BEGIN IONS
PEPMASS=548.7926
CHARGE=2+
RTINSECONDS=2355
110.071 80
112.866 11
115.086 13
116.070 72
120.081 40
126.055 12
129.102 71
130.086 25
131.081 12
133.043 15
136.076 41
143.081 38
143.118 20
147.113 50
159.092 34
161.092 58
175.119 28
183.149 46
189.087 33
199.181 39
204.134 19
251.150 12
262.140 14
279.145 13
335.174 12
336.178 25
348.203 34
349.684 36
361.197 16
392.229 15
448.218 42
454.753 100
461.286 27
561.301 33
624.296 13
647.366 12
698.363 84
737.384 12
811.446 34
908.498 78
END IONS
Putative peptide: STPIHIWDK (almost certain)
Formula: C51H77N13O14
Calculated monoisotopic mass: 1095.5713 Da
Precursor error: -0.6 ppm
Intensity explained: 63%
Cleavages seen: 7 of 8
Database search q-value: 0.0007
Protein match: Lectin (LE1, P05046)
Location: 86-94
Neutral mass: 1095.571 Da
Explained peaks: 110.071 (H immonium) | 129.102 (y1-H2O) | 130.086 (y1-NH3) | 147.113 (y1) | 159.092 (W immonium) | 161.092 (a2) | 189.087 (b2) | 251.150 (int(IH)) | 262.140 (y2) | 348.203 (int(PIH)) | 349.684 (y5++) | 448.218 (y3) | 454.753 (y7++) | 461.286 (int(PIHI)) | 561.301 (y4) | 647.366 (int(PIHIW)) | 698.363 (y5) | 811.446 (y6) | 908.498 (y7)

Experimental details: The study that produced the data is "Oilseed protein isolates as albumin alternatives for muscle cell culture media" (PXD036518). The enzyme used for digestion was trypsin. Instrument: Orbitrap Exploris 480 (fragmentation by HCD).